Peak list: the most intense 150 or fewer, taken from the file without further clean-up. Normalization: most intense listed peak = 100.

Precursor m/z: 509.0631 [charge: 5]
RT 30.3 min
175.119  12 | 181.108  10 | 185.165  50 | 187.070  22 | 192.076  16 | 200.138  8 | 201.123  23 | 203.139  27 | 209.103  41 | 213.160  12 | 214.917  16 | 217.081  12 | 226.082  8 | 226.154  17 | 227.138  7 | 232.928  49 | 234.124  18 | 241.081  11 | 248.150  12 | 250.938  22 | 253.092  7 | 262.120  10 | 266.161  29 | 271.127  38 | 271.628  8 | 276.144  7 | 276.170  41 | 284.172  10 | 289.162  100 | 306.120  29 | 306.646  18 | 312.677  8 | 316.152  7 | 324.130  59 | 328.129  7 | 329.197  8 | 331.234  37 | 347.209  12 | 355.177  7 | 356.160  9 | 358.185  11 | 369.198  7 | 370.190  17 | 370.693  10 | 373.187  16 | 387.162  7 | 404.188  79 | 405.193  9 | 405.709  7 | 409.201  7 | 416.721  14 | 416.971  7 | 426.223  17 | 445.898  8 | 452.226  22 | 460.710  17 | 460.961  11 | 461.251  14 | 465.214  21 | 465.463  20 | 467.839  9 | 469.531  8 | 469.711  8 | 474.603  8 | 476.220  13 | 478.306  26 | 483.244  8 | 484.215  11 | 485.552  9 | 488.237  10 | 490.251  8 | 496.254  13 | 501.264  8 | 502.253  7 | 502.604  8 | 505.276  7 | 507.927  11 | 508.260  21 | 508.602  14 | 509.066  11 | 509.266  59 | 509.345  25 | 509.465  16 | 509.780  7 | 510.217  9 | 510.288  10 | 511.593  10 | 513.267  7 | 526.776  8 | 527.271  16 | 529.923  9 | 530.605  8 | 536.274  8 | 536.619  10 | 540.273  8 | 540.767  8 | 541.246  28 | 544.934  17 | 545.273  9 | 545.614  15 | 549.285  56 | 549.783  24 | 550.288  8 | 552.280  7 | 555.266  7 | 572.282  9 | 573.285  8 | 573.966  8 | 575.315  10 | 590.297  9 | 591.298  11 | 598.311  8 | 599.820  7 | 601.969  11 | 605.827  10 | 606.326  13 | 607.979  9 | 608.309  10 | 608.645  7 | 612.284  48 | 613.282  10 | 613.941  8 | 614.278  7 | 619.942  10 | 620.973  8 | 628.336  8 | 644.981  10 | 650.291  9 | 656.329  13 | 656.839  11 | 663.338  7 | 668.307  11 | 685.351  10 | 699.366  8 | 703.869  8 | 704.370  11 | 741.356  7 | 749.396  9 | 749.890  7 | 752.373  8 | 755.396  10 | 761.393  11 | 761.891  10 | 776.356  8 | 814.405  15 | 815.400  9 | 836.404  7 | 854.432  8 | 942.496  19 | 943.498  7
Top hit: DAHKSEVAHRFKDLGEENFKAL
Confidence in the match: 90%
Next best: none in contention
Matched intensity: 16%; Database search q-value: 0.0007; Source protein: Albumin (ALB, P02768); Location: 25-46; Species: Homo sapiens; Precursor neutral mass: 2540.279 Da
Annotation: 187.070 b2, 203.139 y2, 306.120 b3-H2O, 324.130 b3, 331.234 y3, 416.721 y7-H2O^2, 452.226 b4, 478.306 y4, 488.237 b9^2, 502.253 y9-NH3^2, 509.066 precursor^5, 545.614 b14^3, 575.315 y5-NH3, 650.291 b6-H2O, 668.307 b6, 703.869 b12^2, 704.370 y6-NH3, 752.373 b13-H2O^2, 761.393 b13^2, 761.891 b13^2 13C

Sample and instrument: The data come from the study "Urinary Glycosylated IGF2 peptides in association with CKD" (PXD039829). Species: Homo sapiens. Urine diluted with urea/NH4OH/SDS, 20 kDa ultrafiltration, PD-10 desalting, lyophilised, reconstituted in water; CE-MS/MS on Orbitrap Velos, positive mode, HCD top 20. The sample: material: urine; method: CE-MS/MS, Orbitrap Velos, positive mode, HCD. No protease digestion was performed before the peptides were measured.